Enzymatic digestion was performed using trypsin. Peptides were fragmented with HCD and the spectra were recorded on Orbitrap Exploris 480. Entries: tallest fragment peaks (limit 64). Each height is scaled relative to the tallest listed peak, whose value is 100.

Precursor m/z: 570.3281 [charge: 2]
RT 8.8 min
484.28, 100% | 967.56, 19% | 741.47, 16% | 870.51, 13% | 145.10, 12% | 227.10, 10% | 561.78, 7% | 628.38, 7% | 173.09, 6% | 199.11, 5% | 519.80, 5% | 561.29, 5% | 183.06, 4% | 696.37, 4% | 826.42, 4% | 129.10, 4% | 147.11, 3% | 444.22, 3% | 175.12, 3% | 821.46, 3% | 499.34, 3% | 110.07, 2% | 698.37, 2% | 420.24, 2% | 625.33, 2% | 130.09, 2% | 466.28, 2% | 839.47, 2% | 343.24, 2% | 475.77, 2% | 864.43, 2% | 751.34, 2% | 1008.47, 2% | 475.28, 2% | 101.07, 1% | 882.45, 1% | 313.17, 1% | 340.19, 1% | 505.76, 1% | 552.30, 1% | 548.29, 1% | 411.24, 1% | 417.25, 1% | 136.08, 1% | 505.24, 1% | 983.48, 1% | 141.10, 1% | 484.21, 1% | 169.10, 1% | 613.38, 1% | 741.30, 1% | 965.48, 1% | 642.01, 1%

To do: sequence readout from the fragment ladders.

Precursor: m/z 570.3281; charge: 2+; neutral mass: 1138.642 Da.

The y-ion series, read from the C-terminus, with a start of 19.018 (water plus a proton):
y1 147.11: +128.09 = K
y3 343.24: +196.13 = a gap that could be P + V
y4 499.34: +156.10 = R
y5 628.38: +129.04 = E
y6 741.47: +113.09 = L/I
y7 870.51: +129.04 = E
y8 967.56: +97.05 = P
Mass difference, last y ion to MH+: 172.09 = a gap that could be A + T

The steps fix <gap 172.09>PELER<gap 196.13>K, where a mass stands for residues that they leave open. L is written for L/I.

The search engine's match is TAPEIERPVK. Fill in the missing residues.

TA weighs 172.085, for the gap of 172.09.
PV weighs 196.121, for the gap of 196.13.
Peptide mass: 1138.635 Da (calculated).

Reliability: 0.99
Ion assignments:
147.11,y1
343.24,y3
499.34,y4
628.38,y5
741.47,y6
870.51,y7
967.56,y8
484.28,y8 2+
519.80,y9 2+
173.09,b2
129.10,y1-H2O
130.09,y1-NH3
475.28,y8-H2O 2+
475.77,y8-NH3 2+
145.10,a2
141.10,int. AP-CO
169.10,int. AP
199.11,int. PE-CO
227.10,int. PE
340.19,int. PEI
625.33,int. PEIER